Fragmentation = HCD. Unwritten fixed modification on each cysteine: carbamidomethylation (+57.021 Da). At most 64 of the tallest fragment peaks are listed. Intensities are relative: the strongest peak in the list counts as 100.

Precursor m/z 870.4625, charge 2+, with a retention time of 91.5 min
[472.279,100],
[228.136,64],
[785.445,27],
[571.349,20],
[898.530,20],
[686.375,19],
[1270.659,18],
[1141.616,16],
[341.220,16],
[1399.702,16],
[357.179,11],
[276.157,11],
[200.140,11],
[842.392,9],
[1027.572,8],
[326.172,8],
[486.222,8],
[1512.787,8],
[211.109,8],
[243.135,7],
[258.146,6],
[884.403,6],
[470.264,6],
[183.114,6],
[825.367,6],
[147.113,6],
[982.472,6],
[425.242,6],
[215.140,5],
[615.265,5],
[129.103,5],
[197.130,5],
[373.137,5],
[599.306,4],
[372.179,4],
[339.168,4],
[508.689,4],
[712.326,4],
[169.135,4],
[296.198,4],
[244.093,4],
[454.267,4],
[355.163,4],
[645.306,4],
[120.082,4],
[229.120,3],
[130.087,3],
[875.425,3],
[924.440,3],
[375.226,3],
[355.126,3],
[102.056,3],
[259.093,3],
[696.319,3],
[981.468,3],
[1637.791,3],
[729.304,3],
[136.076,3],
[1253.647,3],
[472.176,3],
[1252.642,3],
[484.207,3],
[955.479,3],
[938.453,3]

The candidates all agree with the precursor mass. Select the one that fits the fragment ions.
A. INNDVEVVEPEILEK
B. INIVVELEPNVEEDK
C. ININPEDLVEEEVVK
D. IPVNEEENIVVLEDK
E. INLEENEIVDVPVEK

Answer: E
Totals of matched b and y ions: 4 for A, 5 for B, 5 for C, 1 for D and 19 for E.

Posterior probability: 99%
Assignments: y1 147.113, y2 276.157, y3 375.226, y4 472.279, y5 571.349, y6 686.375, y7 785.445, y8 898.530, y9 1027.572, y10 1141.616, y11 1270.659, y12 1399.702, y13 1512.787, b2 228.136, b3 341.220, b4 470.264, b5 599.306, b7 842.392, b8 955.479, y1-H2O 129.103, y1-NH3 130.087, y2-H2O 258.146, y4-H2O 454.267, y11-H2O 1252.642, b2-NH3 211.109, b6-NH3 696.319, b7-NH3 825.367, b8-NH3 938.453, a2 200.140, int. VP-CO 169.135, int. VP 197.130, int. LE-CO 215.140, int. VE 229.120, int. LE 243.135, int. EN 244.093, int. EE 259.093, int. VPV 296.198, int. PVE 326.172, int. NLE-H2O 339.168, int. EEN-H2O 355.126, int. NLE 357.179, int. LEE 372.179, int. EEN 373.137, int. VPVE 425.242, int. NLEE 486.222, imm E 102.056, y11-H2O isotope 1253.647